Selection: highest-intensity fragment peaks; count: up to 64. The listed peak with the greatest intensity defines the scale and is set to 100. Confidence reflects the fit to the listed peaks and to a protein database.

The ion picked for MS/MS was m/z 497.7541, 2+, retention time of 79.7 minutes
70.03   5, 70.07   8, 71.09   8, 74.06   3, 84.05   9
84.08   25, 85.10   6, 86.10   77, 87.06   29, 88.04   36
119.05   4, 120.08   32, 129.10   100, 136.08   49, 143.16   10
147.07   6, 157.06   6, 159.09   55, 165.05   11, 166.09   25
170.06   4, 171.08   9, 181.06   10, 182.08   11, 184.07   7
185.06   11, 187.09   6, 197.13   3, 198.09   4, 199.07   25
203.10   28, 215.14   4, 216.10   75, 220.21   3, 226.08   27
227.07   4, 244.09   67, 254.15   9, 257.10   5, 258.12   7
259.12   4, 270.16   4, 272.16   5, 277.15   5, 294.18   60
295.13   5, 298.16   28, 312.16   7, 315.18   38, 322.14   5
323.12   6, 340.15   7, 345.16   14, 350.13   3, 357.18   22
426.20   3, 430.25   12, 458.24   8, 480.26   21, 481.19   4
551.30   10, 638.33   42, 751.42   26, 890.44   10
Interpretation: NELSAWKF
Estimated probability: 99%
Competing matches: -
Modifications: none | Elemental formula: C47H67N11O13 | Monoisotopic mass: 993.4920 Da | Mass error: +1.7 ppm | Intensity explained: 60% | Bond coverage: 6 of 7 | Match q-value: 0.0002 | Organism: Homo sapiens | Observed mass: 993.494 Da | Order not shown by the fragments: N1-E2
Annotation: imm(E-H2O) at 84.05, imm(K-NH3) at 84.08, imm(L/I) at 86.10, a1 at 87.06, imm(F) at 120.08, imm(W) at 159.09, y1 at 166.09, a2 at 216.10, b2-H2O at 226.08, b2-NH3 at 227.07, b2 at 244.09, int LSA-H2O at 254.15, int AW at 258.12, int LSA at 272.16, y2-NH3 at 277.15, y2 at 294.18, int WK at 315.18, b3-NH3 at 340.15, int SAW at 345.16, b3 at 357.18, b4-H2O at 426.20, int LSAW at 458.24, y3 at 480.26, y4 at 551.30, y5 at 638.33, y6 at 751.42

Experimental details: Source species: Homo sapiens. Conditions of this sample: extract: MHC class I immunoprecipitated peptides. Keep in mind that nobody digested this sample with a protease before measuring it. The spectra were recorded on orbitrap.